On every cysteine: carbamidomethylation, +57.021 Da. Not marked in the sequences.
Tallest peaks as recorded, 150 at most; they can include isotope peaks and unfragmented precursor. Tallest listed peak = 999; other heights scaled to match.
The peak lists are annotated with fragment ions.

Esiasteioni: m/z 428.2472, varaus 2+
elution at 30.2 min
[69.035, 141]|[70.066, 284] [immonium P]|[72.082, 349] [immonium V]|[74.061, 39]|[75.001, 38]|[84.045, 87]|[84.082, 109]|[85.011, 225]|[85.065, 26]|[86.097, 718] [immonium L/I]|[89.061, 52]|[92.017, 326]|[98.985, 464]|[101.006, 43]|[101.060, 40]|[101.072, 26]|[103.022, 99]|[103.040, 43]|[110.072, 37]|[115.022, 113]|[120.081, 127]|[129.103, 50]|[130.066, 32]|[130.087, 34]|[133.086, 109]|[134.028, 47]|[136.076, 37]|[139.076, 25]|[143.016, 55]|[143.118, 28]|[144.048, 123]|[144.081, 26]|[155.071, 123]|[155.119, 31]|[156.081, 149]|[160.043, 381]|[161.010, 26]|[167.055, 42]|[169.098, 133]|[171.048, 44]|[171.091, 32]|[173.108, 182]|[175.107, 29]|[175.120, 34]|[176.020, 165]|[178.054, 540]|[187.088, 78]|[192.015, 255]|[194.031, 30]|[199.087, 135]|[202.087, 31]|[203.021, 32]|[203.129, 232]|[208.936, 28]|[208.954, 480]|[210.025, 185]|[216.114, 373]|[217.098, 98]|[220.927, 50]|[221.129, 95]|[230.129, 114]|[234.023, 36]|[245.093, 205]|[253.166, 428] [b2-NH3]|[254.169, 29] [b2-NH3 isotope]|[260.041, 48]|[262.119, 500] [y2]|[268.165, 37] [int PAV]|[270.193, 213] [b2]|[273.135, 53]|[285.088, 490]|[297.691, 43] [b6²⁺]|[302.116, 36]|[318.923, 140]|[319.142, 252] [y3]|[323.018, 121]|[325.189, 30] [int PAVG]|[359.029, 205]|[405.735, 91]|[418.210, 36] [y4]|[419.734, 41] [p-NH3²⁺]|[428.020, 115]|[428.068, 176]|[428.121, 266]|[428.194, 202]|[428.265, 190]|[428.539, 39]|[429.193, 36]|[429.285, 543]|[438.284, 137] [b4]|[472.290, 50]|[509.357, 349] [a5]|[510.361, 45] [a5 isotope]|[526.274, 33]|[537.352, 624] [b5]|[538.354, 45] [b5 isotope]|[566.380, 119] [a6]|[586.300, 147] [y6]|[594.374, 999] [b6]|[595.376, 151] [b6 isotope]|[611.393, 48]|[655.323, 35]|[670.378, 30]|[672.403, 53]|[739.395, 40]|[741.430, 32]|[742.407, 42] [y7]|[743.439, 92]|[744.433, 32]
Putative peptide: IRPAVGWG (95%)
Formula: C40H62N12O9
Precursor error: +4.2 ppm
Share of listed intensity explained: 36%
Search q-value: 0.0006
Source protein: Lysyl oxidase homolog 3 (LOXL3, P58215)
Precursor neutral mass: 854.480 Da
Order taken from the database: P3-A4, W7-G8

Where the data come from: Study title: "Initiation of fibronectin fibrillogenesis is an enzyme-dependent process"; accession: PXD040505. Sample: Homo sapiens. Digested with trypsin. Acquired with HCD fragmentation.